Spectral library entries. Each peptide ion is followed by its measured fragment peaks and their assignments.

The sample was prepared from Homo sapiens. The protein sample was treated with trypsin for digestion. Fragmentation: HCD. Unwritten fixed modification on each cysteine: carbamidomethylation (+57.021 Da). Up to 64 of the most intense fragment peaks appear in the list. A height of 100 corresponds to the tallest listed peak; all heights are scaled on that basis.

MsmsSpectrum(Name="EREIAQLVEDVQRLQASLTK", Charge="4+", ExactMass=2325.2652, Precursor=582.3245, peakList={173.1286: (13, "int. SL-CO"), 201.1231: (10, "int. SL"), 229.1181: (4, "int. VE"), 248.1036: 5, 248.1603: (19, "y2"), 319.1403: 10, 319.1979: 4, 350.1947: 4, 364.1913: (10, "b6++"), 372.1774: 5, 398.2182: 7, 406.7357: 5, 415.1940: (7, "b3"), 418.2681: 4, 420.7316: (5, "b7++"), 448.2775: (5, "y4"), 458.7824: (4, "y8++"), 459.2083: 4, 500.2835: (4, "a4"), 510.2670: (7, "b4-H2O"), 519.3156: (5, "y5"), 522.8146: (7, "y9++"), 528.2780: (12, "b4"), 529.2902: 6, 546.3244: 8, 570.6573: 4, 571.3249: 6, 572.3521: (18, "y10++"), 599.3156: (30, "b5"), 616.3398: 6, 620.3212: 4, 621.3273: 5, 629.8593: (36, "y11++"), 658.6845: 4, 659.0181: 11, 659.4200: 17, 660.4138: 7, 667.3702: 4, 685.3769: (16, "y12-H2O++"), 694.3813: (100, "y12++"), 699.3777: (8, "a6"), 704.0425: 5, 709.3662: (5, "b6-H2O"), 713.3717: 10, 727.3736: (78, "b6"), 735.4101: 4, 743.9150: (58, "y13++"), 772.4919: 4, 795.4336: 5, 800.4566: (26, "y14++"), 812.4636: (16, "a7"), 823.4266: (7, "b7-NH3"), 829.5126: 10, 840.4577: (52, "b7"), 855.9711: (4, "y15-NH3++"), 869.4496: 4, 930.5781: 7, 939.5230: (4, "b8"), 940.5159: 5, 1027.5189: 5, 1112.6079: 6, 1140.6063: 5, 1239.6680: 7, 1241.6519: 5})
Confidence in the match: 0.99

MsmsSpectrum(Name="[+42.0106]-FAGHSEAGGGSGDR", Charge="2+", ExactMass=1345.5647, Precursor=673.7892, peakList={110.0718: (14, "imm. H"), 120.0808: (1, "imm. F"), 129.1019: 1, 162.0914: (8, "a1"), 167.0928: (6, "int. GH-CO"), 175.1189: (15, "y1"), 187.1230: 4, 195.0878: (4, "int. GH"), 211.0254: 3, 215.1180: 9, 233.1286: (8, "a2"), 243.1128: (21, "b2-H2O"), 261.1234: (6, "b2"), 318.1454: (1, "b3"), 347.1665: (1, "y3"), 409.1963: 5, 427.2088: (13, "a4"), 428.2068: 2, 437.1942: (5, "b4-H2O"), 455.2035: (18, "b4"), 482.2014: 1, 491.2195: (1, "y5"), 506.2148: (6, "y11-H2O++"), 515.2217: (30, "y11++"), 524.2266: (5, "b5-H2O"), 526.2134: 5, 534.7271: (5, "y12-H2O++"), 542.2359: (9, "b5"), 543.7316: (21, "y12++"), 548.2419: (5, "y6"), 570.2473: (2, "y13-H2O++"), 579.2506: (14, "y13++"), 605.2632: (21, "y7"), 625.7763: 1, 635.2625: 5, 635.7719: 2, 653.2675: (6, "b6-H2O"), 655.7791: 21, 664.7845: (100, "p-H2O++"), 671.2798: (7, "b6"), 676.3001: (23, "y8"), 724.3109: (1, "b7-H2O"), 742.3173: (7, "b7"), 787.3301: (1, "y9-H2O"), 799.3287: 1, 805.3451: (21, "y9"), 874.3590: (3, "y10-H2O"), 892.3760: (59, "y10"), 1029.4376: (3, "y11"), 1068.4434: (3, "y12-H2O"), 1086.4580: (29, "y12"), 1157.4934: (3, "y13"), 1172.4570: (3, "b13")})
Confidence in the match: 0.99